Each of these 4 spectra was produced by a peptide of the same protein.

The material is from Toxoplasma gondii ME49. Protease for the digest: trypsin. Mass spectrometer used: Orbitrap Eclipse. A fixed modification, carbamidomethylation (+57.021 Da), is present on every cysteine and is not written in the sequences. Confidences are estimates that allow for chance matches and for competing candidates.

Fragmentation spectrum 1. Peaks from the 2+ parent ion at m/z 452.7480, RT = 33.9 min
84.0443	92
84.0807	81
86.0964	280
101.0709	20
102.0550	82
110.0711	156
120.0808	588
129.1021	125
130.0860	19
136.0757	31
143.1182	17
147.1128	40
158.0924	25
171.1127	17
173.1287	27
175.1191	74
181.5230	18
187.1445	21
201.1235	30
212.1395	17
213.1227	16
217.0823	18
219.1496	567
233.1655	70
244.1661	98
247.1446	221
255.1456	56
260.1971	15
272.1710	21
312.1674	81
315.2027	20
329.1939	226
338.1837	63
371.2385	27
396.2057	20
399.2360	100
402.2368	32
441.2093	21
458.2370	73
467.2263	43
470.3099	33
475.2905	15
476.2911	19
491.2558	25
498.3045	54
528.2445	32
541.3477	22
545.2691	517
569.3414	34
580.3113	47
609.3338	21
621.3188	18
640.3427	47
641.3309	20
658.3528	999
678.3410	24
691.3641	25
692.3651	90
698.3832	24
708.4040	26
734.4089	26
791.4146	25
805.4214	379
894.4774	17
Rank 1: VFLSEGPR (prob. 99%)
Interpreted peaks:
mz,ion
658.3528,y6
120.0808,imm. F
219.1496,a2
545.2691,y5
805.4214,y7
86.0964,imm. L/I
329.1939,y3
247.1446,b2
84.0443,imm. E-H2O
102.0550,imm. E
312.1674,y3-NH3
175.1191,y1
458.2370,y4
255.1456,y2-NH3
640.3427,y6-H2O
528.2445,y5-NH3
201.1235,int(LS)
173.1287,int(LS-CO)
158.0924,y1-NH3
441.2093,y4-NH3
272.1710,y2
641.3309,y6-NH3
217.0823,int(SE)
Likely interfering peptide: RLEVAEESGEKIEYR (4+, m/z 452.73): y2 338.1837, b3 399.2360, y3 467.2263, b4 498.3045, b5 569.3414, y4 580.3113, b6 698.3832, y5 708.4040

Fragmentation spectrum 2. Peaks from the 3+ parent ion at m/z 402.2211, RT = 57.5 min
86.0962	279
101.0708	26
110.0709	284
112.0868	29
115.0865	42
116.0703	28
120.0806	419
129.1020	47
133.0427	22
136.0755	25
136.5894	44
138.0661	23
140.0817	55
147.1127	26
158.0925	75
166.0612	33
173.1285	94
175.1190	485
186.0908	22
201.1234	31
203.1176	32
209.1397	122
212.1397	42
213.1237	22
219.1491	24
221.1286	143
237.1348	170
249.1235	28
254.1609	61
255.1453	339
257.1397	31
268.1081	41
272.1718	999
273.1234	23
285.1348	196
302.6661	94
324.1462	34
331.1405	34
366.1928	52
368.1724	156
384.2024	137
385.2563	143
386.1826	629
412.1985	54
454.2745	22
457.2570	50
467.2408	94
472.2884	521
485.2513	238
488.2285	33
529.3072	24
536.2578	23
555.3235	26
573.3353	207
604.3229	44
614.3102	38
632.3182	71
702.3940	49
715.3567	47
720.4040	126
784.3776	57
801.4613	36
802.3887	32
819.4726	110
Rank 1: TFHVFTSIPR (prob. 99%)
Interpreted peaks:
mz,ion
272.1718,y2
386.1826,b3
472.2884,y4
175.1190,y1
120.0806,imm. F
255.1453,y2-NH3
110.0709,imm. H
86.0962,imm. L/I
485.2513,b4
573.3353,y5
285.1348,int(FH)
237.1348,int(HV)
368.1724,b3-H2O
385.2563,y3
221.1286,a2
384.2024,int(FHV)
720.4040,y6
209.1397,int(HV-CO)
819.4726,y7
173.1285,int(SI-CO)
467.2408,b8++
158.0925,y1-NH3
632.3182,b5
254.1609,y2-H2O
457.2570,a4
702.3940,y6-H2O
715.3567,b6-H2O
604.3229,a5
136.5894,y2++
614.3102,b5-H2O
801.4613,y7-H2O
802.3887,b7-H2O
201.1234,int(SI)
257.1397,int(FH-CO)
112.0868,imm. R-NH3
249.1235,b2
555.3235,y5-H2O
454.2745,y4-H2O

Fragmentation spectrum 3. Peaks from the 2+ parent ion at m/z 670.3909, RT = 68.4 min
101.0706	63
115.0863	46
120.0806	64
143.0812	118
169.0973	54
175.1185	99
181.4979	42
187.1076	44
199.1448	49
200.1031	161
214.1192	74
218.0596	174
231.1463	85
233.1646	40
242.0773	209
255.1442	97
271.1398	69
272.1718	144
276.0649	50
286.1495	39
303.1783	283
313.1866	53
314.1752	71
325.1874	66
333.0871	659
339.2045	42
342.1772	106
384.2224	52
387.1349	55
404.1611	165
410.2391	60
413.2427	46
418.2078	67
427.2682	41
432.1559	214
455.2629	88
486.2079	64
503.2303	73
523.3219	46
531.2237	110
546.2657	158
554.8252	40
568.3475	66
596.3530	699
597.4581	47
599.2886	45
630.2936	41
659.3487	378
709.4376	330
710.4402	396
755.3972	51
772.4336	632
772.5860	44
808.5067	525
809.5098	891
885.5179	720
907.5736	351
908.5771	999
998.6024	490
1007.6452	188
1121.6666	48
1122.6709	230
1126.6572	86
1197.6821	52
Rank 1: AAAQLLLLQDQR (prob. 99%)
Interpreted peaks:
mz,ion
885.5179,y7
772.4336,y6
998.6024,y8
659.3487,y5
303.1783,y2
546.2657,y4
143.0812,b2
342.1772,b4
175.1185,y1
455.2629,b5
1126.6572,y9
214.1192,b3
271.1398,int(AAQ)
418.2078,y3
568.3475,b6
101.0706,imm. Q
313.1866,int(AQL)
384.2224,int(AAQL)
115.0863,a2
427.2682,a5
554.8252,y9-H2O++
286.1495,y2-NH3

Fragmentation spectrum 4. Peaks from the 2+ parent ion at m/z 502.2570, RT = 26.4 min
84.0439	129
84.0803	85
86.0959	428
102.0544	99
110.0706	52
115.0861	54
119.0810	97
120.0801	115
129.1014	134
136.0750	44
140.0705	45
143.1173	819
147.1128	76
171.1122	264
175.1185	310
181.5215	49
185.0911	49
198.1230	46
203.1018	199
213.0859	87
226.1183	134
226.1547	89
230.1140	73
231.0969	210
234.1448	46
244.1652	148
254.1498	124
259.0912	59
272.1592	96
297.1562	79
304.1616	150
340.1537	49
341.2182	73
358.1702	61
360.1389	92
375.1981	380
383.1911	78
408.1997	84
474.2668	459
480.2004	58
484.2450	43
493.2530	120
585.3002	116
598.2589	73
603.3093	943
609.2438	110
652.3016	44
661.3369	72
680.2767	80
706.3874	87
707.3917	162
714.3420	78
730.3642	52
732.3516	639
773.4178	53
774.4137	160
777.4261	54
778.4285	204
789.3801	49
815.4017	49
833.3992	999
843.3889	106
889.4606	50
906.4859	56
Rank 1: GLTEEVAER (prob. 99%)
Interpreted peaks:
mz,ion
833.3992,y7
603.3093,y5
143.1173,a2
732.3516,y6
474.2668,y4
86.0959,imm. L/I
375.1981,y3
175.1185,y1
171.1122,b2
231.0969,int(TE)
203.1018,int(TE-CO)
304.1616,y2
244.1652,a3
84.0439,imm. E-H2O
254.1498,b3-H2O
493.2530,precursor-H2O++
585.3002,y5-H2O
102.0544,imm. E
272.1592,b3
360.1389,int(TEE)
213.0859,int(TE-H2O)
408.1997,y7-H2O++
714.3420,y6-H2O
383.1911,b4-H2O
358.1702,y3-NH3
259.0912,int(EE)

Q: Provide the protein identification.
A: Splicesome-associated protein, putative (TGME49_221950, A0A125YUB5).

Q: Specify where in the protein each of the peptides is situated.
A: AAAQLLLLQDQR (22-33), GLTEEVAER (209-217), TFHVFTSIPR (236-245), VFLSEGPR (318-325).

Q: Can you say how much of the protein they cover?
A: 39 of 558 residues (7%).